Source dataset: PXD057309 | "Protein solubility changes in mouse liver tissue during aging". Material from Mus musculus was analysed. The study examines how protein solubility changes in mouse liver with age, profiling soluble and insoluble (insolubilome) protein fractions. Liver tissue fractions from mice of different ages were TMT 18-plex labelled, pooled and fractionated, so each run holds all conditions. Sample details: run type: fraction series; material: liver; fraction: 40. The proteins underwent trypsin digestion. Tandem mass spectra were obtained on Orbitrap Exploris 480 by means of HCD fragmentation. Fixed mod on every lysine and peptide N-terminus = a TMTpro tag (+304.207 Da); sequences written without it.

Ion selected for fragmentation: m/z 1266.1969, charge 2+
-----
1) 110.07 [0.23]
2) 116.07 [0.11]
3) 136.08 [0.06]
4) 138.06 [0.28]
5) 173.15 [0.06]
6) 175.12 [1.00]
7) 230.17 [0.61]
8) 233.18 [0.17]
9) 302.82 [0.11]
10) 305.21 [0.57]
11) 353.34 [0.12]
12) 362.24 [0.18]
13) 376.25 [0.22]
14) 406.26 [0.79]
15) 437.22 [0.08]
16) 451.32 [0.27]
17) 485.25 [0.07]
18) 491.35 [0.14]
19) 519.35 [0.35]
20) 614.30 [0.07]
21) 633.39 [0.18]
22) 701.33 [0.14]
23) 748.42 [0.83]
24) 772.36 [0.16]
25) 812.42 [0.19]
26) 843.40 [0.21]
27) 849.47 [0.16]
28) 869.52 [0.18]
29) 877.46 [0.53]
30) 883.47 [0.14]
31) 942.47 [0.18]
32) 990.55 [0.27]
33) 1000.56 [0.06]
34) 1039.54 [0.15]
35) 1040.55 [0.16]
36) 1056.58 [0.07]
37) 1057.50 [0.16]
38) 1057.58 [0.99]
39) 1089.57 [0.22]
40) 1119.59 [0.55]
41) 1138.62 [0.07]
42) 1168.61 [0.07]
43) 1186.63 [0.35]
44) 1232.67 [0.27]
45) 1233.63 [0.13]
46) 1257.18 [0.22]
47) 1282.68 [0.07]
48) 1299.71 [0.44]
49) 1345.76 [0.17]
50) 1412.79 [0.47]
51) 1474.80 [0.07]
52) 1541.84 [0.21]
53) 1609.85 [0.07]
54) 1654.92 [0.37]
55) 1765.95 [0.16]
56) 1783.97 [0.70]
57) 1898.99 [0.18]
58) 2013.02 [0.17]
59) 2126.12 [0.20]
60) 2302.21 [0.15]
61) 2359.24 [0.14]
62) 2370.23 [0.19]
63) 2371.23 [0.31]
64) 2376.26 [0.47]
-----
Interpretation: TLNDELEIIEGMKFDR (99%)
Modifications: only the fixed ones; Formula: C99[13C]14H185N23[15N]4O35S; Precursor mass error: +7.7 ppm; Protein: 60 kDa heat shock protein, mitochondrial (Hspd1, P63038); Observed mass: 2530.379 Da
Identified fragments: 175.12: y1, 305.21: cleaved tag, 406.26: b1, 437.22: y3, 491.35: a2, 519.35: b2, 633.39: b3, 748.42: b4, 849.47: a5, 869.52: y4, 877.46: b5, 990.55: b6, 1000.56: y5, 1040.55: y6-NH3, 1057.58: y6, 1119.59: b7, 1168.61: y7-H2O, 1186.63: y7, 1232.67: b8, 1257.18: p-H2O(2+), 1282.68: y8-NH3, 1299.71: y8, 1345.76: b9, 1412.79: y9, 1474.80: b10, 1541.84: y10, 1654.92: y11, 1765.95: y12-H2O, 1783.97: y12, 1898.99: y13, 2013.02: y14, 2126.12: y15